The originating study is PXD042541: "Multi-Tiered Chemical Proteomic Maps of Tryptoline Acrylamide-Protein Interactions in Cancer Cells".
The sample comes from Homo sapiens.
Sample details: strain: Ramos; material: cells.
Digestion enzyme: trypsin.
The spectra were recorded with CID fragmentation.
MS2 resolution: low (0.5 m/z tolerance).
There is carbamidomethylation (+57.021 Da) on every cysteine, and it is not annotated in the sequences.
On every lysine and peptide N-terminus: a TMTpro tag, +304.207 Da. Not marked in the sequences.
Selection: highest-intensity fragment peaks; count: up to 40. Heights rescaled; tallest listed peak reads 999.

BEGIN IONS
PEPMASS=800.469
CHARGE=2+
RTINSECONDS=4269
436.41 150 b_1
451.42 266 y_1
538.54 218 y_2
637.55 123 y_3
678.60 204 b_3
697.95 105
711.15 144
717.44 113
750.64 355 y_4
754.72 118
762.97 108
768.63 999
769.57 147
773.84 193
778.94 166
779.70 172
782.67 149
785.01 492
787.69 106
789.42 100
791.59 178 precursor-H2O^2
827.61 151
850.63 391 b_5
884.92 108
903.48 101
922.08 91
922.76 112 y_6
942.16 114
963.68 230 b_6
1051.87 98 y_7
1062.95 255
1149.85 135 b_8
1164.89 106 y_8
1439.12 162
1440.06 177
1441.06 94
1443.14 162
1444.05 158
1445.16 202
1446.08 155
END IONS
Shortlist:
  MLEGDLVSK - 99%
Elemental formula: C58[13C]14H124N12[15N]4O21S
Calculated mass: 1598.9199 Da
Backbone bonds with an ion: 7 of 8
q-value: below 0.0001
Source protein: Tudor domain-containing protein 7 (TDRD7, Q8NHU6)
Position in protein: 1-9
Precursor neutral mass: 1598.923 Da
Order not shown by the fragments: G4-D5